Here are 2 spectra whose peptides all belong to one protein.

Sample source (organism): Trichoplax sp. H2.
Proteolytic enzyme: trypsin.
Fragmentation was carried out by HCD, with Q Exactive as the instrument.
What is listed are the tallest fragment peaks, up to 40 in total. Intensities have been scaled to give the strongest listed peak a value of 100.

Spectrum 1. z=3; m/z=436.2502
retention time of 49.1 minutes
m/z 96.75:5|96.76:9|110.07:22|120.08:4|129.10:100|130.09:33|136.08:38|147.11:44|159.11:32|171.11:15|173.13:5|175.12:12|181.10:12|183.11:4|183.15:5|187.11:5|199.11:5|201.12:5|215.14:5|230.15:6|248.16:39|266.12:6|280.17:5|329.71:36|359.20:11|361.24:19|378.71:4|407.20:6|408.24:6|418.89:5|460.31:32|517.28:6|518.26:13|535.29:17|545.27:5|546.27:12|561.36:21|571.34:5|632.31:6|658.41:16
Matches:
- KKYDNPTVLTK, probability 99%
Peak labels: b2^2 (129.10), y1-NH3 (130.09), imm. Y (136.08), y1 (147.11), internal PT-CO (171.11), internal TV-CO (173.13), internal PT-H2O (181.10), internal TV-H2O (183.11), internal PT (199.11), internal TV (201.12), internal LT (215.14), y2-H2O (230.15), y2 (248.16), y6^2 (329.71), y3 (361.24), y4 (460.31), b4-H2O (517.28), b4-NH3 (518.26), b4 (535.29), y5 (561.36), b5-NH3 (632.31), y6 (658.41)

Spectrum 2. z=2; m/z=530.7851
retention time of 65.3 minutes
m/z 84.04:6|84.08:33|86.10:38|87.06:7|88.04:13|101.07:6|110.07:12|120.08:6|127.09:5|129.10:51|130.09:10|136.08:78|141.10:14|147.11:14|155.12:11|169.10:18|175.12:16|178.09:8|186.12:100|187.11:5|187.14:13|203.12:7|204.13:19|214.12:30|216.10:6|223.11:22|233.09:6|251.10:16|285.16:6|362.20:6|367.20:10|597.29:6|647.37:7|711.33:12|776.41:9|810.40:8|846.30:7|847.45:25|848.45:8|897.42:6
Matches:
- NVAETALQSK, probability 99%
Peak labels: imm. E-H2O (84.04), imm. K-NH3 (84.08), imm. L/I (86.10), a1 (87.06), imm. Q (101.07), y1-H2O (129.10), y1-NH3 (130.09), y1 (147.11), a2 (186.12), b2 (214.12), b3 (285.16), y3 (362.20), y6 (647.37), y7 (776.41), b8-NH3 (810.40), y8 (847.45), b9-NH3 (897.42)

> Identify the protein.
Uncharacterized protein (TRIADDRAFT_25019, B3RXU7, Trichoplax adhaerens).

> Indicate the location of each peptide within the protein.
NVAETALQSK (127-136), KKYDNPTVLTK (730-740).

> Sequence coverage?
3% of the protein: 21 of 816 residues.